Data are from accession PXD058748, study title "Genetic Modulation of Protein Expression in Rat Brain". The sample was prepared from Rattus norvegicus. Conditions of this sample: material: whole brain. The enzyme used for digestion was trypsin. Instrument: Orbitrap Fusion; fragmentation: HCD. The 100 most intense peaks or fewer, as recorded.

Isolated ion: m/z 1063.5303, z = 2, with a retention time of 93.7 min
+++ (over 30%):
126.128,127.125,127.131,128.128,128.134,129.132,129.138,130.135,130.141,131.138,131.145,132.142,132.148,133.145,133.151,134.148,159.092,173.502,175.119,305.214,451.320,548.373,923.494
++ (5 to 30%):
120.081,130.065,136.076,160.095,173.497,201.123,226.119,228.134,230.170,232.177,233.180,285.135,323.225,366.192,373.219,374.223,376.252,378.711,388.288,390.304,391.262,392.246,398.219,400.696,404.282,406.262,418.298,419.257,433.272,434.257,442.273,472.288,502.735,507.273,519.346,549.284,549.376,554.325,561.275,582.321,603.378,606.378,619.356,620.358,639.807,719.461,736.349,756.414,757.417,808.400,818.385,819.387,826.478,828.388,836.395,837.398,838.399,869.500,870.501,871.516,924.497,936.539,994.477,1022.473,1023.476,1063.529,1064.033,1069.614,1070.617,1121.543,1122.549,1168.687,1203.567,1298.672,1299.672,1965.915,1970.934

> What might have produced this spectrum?
[TMTpro]-NYMDFLDSQTATFIR (very high)

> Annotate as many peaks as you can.
120.08: imm F, 126.13: tag reporter, 127.13: tag reporter, 127.13: tag reporter, 128.13: tag reporter, 128.13: tag reporter, 129.13: tag reporter, 129.14: tag reporter, 130.14: tag reporter, 130.14: tag reporter, 131.14: tag reporter, 131.15: tag reporter, 132.14: tag reporter, 132.15: tag reporter, 133.15: tag reporter, 133.15: tag reporter, 134.15: tag reporter, 136.08: imm Y, 175.12: y1, 305.21: cleaved tag, 391.26: a1, 419.26: b1, 554.33: a2, 582.32: b2, 828.39: b4, 923.49: y8, 924.50: y8 iso1, 1063.53: precursor++, 1064.03: precursor++ iso1, 1203.57: b7, 1298.67: y11, 1299.67: y11 iso1

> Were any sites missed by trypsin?
Zero missed sites.

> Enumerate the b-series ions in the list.
b1, b2, b4 and b7.

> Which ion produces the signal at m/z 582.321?
Peak m/z 582.321 -> b2: the first 2 residues (NY), charge 1+.